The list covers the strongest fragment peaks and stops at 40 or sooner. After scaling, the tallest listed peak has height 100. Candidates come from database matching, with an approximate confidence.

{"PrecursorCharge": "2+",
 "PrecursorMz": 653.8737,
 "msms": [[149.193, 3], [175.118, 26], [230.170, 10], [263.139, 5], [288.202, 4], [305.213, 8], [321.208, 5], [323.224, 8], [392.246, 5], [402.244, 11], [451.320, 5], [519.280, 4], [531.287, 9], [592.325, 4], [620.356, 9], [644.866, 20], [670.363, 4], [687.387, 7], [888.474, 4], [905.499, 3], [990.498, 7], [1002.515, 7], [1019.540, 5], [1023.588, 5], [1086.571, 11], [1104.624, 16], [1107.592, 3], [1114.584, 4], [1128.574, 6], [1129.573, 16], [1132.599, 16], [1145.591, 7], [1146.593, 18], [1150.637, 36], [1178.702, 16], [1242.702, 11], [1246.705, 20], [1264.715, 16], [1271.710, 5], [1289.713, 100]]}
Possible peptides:
1. (tmtpro)-SVERENIR | 99%
PTMs: a TMTpro tag on the N-terminus | Chemical formula: C48[13C]7H96N16[15N]2O18 | Monoisotopic mass: 1305.7326 Da | Precursor error: +0.2 ppm | Backbone bonds with an ion: 6 of 7 | Observed mass: 1305.733 Da | Residues whose order the peaks leave open: V2-E3
Annotated peaks: y1 = 175.118 | y2 = 288.202 | intact tag = 305.213 | b1 = 392.246 | y3 = 402.244 | y4 = 531.287 | b3 = 620.356 | precursor-18(2+) = 644.866 | y5-17 = 670.363 | y5 = 687.387 | b5-17 = 888.474 | b5 = 905.499 | b6-17 = 1002.515 | b6 = 1019.540

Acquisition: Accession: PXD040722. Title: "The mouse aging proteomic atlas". Species of origin: Mus musculus. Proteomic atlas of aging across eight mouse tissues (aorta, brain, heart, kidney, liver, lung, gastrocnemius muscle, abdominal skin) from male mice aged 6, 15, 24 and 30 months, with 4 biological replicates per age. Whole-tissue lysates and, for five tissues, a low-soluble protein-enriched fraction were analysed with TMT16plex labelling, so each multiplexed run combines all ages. The digesting enzyme was trypsin. The mass spectrometer was Orbitrap Fusion Lumos.